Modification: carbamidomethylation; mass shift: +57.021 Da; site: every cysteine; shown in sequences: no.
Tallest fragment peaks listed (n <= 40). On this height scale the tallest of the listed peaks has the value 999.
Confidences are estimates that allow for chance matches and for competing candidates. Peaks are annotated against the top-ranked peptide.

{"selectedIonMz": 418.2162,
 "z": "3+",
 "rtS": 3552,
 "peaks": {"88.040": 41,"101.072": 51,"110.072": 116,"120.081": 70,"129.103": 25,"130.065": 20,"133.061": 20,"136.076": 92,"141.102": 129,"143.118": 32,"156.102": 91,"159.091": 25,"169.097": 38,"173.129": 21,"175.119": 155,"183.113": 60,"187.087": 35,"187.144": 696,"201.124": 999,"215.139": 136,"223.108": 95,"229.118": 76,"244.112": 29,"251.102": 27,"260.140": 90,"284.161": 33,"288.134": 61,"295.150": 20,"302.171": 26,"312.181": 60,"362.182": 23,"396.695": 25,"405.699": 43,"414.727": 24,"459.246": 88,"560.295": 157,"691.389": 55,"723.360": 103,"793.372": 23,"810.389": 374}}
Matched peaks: a2 (201.12), internal-IT-CO (187.14), y6 (810.39), y4 (560.30), y1 (175.12), internal-IT (215.14), imm H (110.07), y5 (723.36), internal-SY-CO (223.11), imm Y (136.08), y3 (459.25), b2 (229.12), imm F (120.08), y2 (312.18), y6++ (405.70), a1 (88.04), internal-SY (251.10), a3 (302.17), y6-H2O++ (396.70), y5++ (362.18), y2-NH3 (295.15)
Peptide matches:
- DITLSYTFHR | 0.99
Modified residues: none | Formula: C57H85N15O17 | Calculated monoisotopic mass: 1251.6248 Da | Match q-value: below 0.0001 | From protein: Cytochrome c oxidase assembly protein CtaG (ctaG, A1BA38) | Protein positions: 166-175 | Organism: Paracoccus denitrificans

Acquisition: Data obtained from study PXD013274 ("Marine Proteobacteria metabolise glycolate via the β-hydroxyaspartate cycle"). Source organism: Paracoccus denitrificans PD1222. Experimental condition: strain: PD1222; material: cells; time: mid-exponential phase; extract: SDS lysate, tryptic peptides (SP3). The protease used was trypsin. Measurements were performed with Q Exactive as the instrument.